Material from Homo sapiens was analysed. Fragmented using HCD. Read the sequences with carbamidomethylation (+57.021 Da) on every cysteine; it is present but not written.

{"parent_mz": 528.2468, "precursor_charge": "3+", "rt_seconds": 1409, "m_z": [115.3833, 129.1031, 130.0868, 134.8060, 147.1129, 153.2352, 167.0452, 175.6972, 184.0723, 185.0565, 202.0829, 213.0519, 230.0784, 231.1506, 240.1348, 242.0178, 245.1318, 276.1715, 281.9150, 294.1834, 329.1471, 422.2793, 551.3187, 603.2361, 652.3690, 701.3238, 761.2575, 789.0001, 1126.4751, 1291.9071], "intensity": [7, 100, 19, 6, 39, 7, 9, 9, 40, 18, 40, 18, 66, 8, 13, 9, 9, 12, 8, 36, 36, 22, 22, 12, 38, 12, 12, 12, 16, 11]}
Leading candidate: NDVKEDDDTEKFK - 0.99
Modifications: none | Protein's organism: Homo sapiens | Observed mass: 1581.719 Da | Residues whose order the peaks leave open: N1-D2, E5-D6
Assigned peaks: 129.1031: y1-H2O; 230.0784: b2; 202.0829: a2; 147.1129: y1; 652.3690: y5; 329.1471: b3; 294.1834: y2; 551.3187: y4; 422.2793: y3; 130.0868: y1-NH3; 213.0519: b2-NH3; 1126.4751: y9; 276.1715: y2-H2O; 701.3238: b6